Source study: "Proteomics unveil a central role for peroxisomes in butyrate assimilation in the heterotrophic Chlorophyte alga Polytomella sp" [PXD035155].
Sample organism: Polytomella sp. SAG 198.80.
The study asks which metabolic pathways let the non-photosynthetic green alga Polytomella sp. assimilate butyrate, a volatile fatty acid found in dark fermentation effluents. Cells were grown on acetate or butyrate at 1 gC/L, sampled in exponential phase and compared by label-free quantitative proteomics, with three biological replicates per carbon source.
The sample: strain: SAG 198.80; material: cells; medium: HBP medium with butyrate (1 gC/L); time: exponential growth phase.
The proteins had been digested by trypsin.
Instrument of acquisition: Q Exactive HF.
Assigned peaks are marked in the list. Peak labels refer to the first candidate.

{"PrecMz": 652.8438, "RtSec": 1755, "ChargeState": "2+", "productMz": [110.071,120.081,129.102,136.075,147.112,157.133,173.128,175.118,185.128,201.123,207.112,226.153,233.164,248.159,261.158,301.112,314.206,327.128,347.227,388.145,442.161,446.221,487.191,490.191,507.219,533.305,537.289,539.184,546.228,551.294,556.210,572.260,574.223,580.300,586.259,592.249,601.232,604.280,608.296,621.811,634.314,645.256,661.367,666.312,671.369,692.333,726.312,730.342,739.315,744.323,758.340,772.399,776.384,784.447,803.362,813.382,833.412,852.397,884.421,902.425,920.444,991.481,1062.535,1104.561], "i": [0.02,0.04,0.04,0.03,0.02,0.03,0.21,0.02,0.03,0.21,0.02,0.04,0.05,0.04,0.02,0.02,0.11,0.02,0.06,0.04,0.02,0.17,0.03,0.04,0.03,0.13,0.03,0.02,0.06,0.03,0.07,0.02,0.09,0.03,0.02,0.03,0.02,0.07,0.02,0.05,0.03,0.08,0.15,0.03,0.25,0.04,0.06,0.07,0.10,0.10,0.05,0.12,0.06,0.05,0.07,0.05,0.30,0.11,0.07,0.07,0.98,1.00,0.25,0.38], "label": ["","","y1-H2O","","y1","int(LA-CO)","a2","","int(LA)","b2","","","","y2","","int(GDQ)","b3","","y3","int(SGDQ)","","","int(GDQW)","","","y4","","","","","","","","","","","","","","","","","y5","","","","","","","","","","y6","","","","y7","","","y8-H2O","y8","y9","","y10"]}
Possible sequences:
* SLLASGDQWVTK 0.99
Chemical formula: C58H93N15O19
Bond coverage: 10 of 11
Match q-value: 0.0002
Observed mass: 1303.673 Da
Order taken from the database: S1-L2